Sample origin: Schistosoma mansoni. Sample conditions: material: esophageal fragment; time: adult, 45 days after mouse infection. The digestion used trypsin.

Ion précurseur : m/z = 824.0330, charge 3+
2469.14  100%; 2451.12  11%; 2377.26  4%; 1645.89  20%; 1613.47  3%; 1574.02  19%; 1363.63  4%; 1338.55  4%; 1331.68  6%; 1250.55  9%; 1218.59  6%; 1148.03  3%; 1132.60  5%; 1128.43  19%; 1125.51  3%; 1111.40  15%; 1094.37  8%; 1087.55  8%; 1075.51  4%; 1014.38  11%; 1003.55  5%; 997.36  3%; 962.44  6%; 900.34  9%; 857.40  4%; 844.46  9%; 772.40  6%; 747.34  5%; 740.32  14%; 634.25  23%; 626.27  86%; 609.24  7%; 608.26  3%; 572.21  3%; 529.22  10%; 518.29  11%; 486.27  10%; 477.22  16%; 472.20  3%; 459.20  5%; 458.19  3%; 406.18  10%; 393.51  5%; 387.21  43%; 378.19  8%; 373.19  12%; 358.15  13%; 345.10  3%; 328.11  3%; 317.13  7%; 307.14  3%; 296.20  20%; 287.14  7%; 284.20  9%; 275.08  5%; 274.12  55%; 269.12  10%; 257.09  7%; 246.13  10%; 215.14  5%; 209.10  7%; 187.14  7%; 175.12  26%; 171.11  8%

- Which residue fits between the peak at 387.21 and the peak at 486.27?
  The observed gap, 99.06, agrees with the residue mass of valine (V), 99.07.

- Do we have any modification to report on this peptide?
  Yes. Modification list: carbamidomethylation on C2 and carbamidomethylation on C15.

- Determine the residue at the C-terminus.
  Methionine [M].

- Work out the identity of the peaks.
  m/z 358.15: y3 +HAM
m/z 472.20: y4 +N
m/z 529.22: y5 +G
m/z 626.27: y6 +P
m/z 740.32: y7 +N
m/z 900.34: y8 +C(cam)
m/z 1014.38: y9 +N
m/z 1128.43: y10 +N
m/z 274.12: b2 +LC(cam)
m/z 387.21: b3 +L
m/z 486.27: b4 +V
m/z 772.40: b7 +GQT
m/z 1125.51: b20^2
m/z 609.24: y6-NH3
m/z 997.36: y9-NH3
m/z 1111.40: y10-NH3
m/z 246.13: a2
m/z 187.14: int(TI-CO)
m/z 209.10: int(HA)
m/z 215.14: int(TI)
m/z 269.12: int(NPG)
m/z 275.08: int(NC(cam))
m/z 287.14: int(GQT)
m/z 345.10: int(DDN)
m/z 373.19: int(C(cam)LV)
m/z 406.18: int(PGNH)
m/z 458.19: int(IDDN)
m/z 477.22: int(PGNHA)

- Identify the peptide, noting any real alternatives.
  LC(cam)LVGQTIDDNLNNC(cam)NPGNHAM (99%)

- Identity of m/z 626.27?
  That's y6 at m/z 626.27, in other words the last 6 residues (PGNHAM), charge 1+.

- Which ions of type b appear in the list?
  b2, b3, b4, b7 and b20.